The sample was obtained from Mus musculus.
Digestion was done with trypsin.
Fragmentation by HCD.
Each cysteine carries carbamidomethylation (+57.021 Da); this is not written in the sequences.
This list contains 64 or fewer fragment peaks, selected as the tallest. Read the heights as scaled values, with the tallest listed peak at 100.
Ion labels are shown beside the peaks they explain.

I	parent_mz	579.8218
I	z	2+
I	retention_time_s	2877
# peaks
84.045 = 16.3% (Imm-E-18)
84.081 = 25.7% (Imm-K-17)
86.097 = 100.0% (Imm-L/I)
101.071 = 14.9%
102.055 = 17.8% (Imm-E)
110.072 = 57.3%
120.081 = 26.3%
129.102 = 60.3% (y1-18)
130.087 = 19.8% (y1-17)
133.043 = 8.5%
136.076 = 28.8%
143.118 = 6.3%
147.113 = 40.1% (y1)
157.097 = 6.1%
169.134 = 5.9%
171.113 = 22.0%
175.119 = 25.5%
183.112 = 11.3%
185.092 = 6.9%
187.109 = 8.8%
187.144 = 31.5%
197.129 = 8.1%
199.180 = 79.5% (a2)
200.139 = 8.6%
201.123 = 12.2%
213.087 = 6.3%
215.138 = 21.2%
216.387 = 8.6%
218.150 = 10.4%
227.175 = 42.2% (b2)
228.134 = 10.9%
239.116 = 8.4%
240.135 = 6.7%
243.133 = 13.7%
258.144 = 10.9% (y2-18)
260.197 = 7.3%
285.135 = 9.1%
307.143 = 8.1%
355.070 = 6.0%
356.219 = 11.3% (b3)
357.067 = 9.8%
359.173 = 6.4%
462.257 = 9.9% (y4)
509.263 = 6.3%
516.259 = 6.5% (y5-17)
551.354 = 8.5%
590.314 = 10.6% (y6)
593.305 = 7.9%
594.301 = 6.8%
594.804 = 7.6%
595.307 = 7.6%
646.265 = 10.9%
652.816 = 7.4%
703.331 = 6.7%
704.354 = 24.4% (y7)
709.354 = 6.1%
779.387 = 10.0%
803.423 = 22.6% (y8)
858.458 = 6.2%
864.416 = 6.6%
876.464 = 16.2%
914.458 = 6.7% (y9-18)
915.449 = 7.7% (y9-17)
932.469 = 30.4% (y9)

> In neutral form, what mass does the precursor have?
That works out to 1157.629 Da: (m/z − 1.00728) × 2.

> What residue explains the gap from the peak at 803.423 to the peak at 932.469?
The interval measures 129.046 and matches glutamate (E), residue mass 129.043.

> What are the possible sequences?
LLEVNGASVEK
Probability: 99%

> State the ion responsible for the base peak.
At m/z 86.097: Imm-L/I, corresponding to the immonium ion of leucine or isoleucine.

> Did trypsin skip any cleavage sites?
No.

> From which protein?
Na(+)/H(+) exchange regulatory cofactor NHE-RF4 (Nherf4, Q99MJ6), residues 200 to 210.

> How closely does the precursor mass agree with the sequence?
From the calculated m/z, 579.8219, an error of -0.1 ppm follows.